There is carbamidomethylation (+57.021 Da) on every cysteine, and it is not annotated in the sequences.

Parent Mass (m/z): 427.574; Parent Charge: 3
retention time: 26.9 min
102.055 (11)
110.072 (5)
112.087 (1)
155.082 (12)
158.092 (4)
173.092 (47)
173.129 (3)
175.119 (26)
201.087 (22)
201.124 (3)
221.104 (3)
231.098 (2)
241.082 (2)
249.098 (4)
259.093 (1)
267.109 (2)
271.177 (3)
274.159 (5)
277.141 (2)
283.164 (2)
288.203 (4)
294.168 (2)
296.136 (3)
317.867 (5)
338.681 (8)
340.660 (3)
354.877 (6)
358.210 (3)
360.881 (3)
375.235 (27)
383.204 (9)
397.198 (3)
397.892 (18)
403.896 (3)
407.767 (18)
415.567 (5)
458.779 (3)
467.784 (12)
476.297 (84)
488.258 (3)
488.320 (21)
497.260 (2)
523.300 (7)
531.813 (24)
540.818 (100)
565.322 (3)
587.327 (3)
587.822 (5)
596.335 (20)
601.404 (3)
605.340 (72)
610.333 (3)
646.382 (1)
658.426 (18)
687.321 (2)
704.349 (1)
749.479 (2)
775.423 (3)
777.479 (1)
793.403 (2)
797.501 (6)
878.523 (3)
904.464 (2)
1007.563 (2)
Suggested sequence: AEEHRGLLSIR, almost certain
Modified residues: none
Molecular formula: C54H93N19O17
Calculated mass: 1279.6997 Da
Share of listed intensity explained: 84%
Source protein: Alpha-centractin (ACTR1A, P61163)
Organism: Homo sapiens
Measured neutral mass: 1279.700 Da
Order not shown by the fragments: none
Ions assigned: 102.055 (imm(E)), 110.072 (imm(H)), 112.087 (imm(R-NH3)), 158.092 (y1-NH3), 173.092 (a2), 173.129 (int LS-CO), 175.119 (y1), 201.087 (b2), 201.124 (int LS), 231.098 (int EE-CO), 241.082 (int EE-H2O), 249.098 (int EH-H2O), 259.093 (int EE), 267.109 (int EH), 271.177 (y2-NH3), 288.203 (y2), 294.168 (int HR), 317.867 (y8+++), 340.660 (b6++), 358.210 (y3-NH3), 360.881 (y9+++), 375.235 (y3), 397.198 (b7++), 403.896 (y10+++), 407.767 (y7++), 467.784 (y8-NH3++), 476.297 (y8++), 488.258 (b9-H2O++), 488.320 (y4), 497.260 (b9++), 531.813 (y9-H2O++), 540.818 (y9++), 596.335 (y10-H2O++), 601.404 (y5), 605.340 (y10++), 658.426 (y6), 793.403 (b7), 797.501 (y7-NH3)

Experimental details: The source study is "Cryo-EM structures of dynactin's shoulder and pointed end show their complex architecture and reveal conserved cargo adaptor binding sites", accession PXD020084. Source organism: Homo sapiens. Experimental condition: run type: fraction series; material: purified dynactin complex from brain; treatment: BS3 crosslinking; dose: 1.5 mM BS3; time: 2 hours crosslinking at 4 °C; extract: strong cation exchange crosslink enrichment; fraction: SCX fractions 22-23. Proteins were subjected to digestion with trypsin. Instrument used: Orbitrap Fusion Lumos.